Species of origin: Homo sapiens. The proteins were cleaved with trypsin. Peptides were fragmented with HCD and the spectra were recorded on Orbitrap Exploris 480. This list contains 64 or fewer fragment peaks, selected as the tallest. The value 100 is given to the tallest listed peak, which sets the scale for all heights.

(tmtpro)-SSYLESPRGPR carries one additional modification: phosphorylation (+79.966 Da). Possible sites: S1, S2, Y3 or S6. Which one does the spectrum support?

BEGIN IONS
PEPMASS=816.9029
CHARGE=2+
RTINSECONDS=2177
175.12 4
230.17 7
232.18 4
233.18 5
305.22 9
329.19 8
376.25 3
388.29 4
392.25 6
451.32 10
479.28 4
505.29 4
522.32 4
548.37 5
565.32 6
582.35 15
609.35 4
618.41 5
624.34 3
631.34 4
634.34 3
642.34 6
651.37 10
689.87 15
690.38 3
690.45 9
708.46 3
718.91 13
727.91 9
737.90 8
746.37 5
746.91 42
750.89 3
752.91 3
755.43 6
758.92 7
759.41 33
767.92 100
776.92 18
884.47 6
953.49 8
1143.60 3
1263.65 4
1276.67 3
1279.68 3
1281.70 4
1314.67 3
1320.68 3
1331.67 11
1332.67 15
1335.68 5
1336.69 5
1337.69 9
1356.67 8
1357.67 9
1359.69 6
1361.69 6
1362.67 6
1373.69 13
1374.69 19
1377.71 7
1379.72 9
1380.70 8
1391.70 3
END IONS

Agreement with b3 at 642.34, b4 at 755.43 and b5 at 884.47 is found for S6 but not for Y3. A fit to b3 at 642.34, b4 at 755.43 and b5 at 884.47 is obtained with S6 and not with S2. The assignment to S6 agrees with b1 at 392.25, b3 at 642.34 and b4 at 755.43, while the assignment to S1 does not. Site assignment: S6 ((tmtpro)-SSYLES(ph)PRGPR).

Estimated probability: 90%
Annotated peaks:
175.12  y1
305.22  tag ion
329.19  y3
392.25  b1
479.28  b2
565.32  y5-NH3
582.35  y5
624.34  b3-H2O
642.34  b3
651.37  y6-H3PO4
755.43  b4
767.92  p-H3PO4++
884.47  b5
953.49  b6-H3PO4
1143.60  y10-H3PO4